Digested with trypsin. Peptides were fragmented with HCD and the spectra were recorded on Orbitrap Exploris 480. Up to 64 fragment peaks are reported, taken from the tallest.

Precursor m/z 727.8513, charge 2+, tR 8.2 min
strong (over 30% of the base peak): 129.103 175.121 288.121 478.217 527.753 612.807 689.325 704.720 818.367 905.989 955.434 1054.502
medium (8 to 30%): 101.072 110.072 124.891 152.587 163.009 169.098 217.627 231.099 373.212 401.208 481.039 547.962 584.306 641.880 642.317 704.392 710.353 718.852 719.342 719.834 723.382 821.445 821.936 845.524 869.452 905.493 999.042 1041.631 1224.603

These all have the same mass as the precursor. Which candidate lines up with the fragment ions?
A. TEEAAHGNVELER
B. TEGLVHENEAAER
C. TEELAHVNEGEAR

Option B: TEGLVHENEAAER. Number of matched b and y ions: 4 for A, 12 for B and 4 for C.

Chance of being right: 99%
Ion assignments:
H immonium: 110.072
y1: 175.121
b2: 231.099
b3: 288.121
a4: 373.212
b4: 401.208
y8(2+): 478.217
y9(2+): 527.753
y11(2+): 612.807
y6: 689.325
prec-H2O(2+): 718.852
prec-NH3(2+): 719.342
y7: 818.367
y8: 955.434
y9: 1054.502
y11: 1224.603